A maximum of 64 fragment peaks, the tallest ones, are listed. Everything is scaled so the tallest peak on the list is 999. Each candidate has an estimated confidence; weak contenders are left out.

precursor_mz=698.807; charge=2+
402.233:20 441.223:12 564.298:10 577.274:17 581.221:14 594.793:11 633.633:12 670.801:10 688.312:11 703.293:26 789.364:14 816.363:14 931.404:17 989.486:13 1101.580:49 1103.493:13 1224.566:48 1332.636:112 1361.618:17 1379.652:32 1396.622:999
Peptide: GDASKEDIDTAM(ox)K [90%]
Modifications: oxidation on M12
Molecular formula: C55H93N15O25S
Theoretical neutral mass: 1395.6188 Da
Bond coverage: 6 of 12
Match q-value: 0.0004
From protein: Hydroxyacyl-coenzyme A dehydrogenase, mitochondrial (HADH, Q16836)
Location: 237-249
Species: Homo sapiens
Order not fixed by the main ion series: G1-D2, S4-D7, T10-A11, M12-K13
Fragment assignments: 402.233 -> y4-CH4SO+; 577.274 -> y10++; 703.293 -> b7+; 816.363 -> b8+; 931.404 -> b9+; 1103.493 -> b11+; 1224.566 -> y11+; 1396.622 -> precursor+

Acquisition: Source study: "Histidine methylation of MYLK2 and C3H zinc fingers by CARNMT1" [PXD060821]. The study covers Caenorhabditis elegans and Homo sapiens. Sample details: strain: Flp-In T-REx 293 (HEK293-derived). Protease used: trypsin. Instrument of acquisition: timsTOF Pro.